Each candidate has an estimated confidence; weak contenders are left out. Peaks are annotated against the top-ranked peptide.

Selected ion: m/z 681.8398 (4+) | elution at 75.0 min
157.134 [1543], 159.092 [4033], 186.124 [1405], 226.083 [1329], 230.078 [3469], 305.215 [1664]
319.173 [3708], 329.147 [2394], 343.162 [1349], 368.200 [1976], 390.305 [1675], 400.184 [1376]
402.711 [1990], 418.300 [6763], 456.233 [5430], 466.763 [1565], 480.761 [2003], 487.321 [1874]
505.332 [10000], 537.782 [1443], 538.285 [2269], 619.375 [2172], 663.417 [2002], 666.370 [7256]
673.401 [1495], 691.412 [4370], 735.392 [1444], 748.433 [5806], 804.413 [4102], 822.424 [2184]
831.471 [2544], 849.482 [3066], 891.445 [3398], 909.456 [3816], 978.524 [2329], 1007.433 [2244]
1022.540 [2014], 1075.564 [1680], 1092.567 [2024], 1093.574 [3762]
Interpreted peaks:
immonium W: 159.092
DN internal: 230.078
cleaved tag: 305.215
y3: 319.173
DNV internal: 329.147
NLD internal: 343.162
y7-H3PO4 2+: 368.200
a1: 390.305
DNVA internal: 400.184
b1: 418.300
y4: 456.233
b2-H2O: 487.321
b2: 505.332
a3: 663.417
y6: 666.370
b3-H2O: 673.401
b3: 691.412
y7-H3PO4: 735.392
b4: 748.433
y8-H3PO4: 822.424
b5-H2O: 831.471
b5: 849.482
y9-H3PO4: 909.456
b6: 978.524
y9: 1007.433
y10-H3PO4: 1022.540
b7: 1092.567
y11-H3PO4: 1093.574
Putative peptide: [TMTpro]-LSWGTENLDNVALSSS[Phospho]PIHSGR, 99%
Molecular formula: C108[13C]7H184N31[15N]2O41P
Precursor mass error: +2.2 ppm
Cleavages seen: 11 of 21
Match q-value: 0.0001
Protein's organism: Mus musculus
Precursor neutral mass: 2723.330 Da

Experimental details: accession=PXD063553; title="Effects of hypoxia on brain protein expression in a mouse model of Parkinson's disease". The sample comes from Mus musculus. Protease: trypsin. Peptide fragmentation: HCD.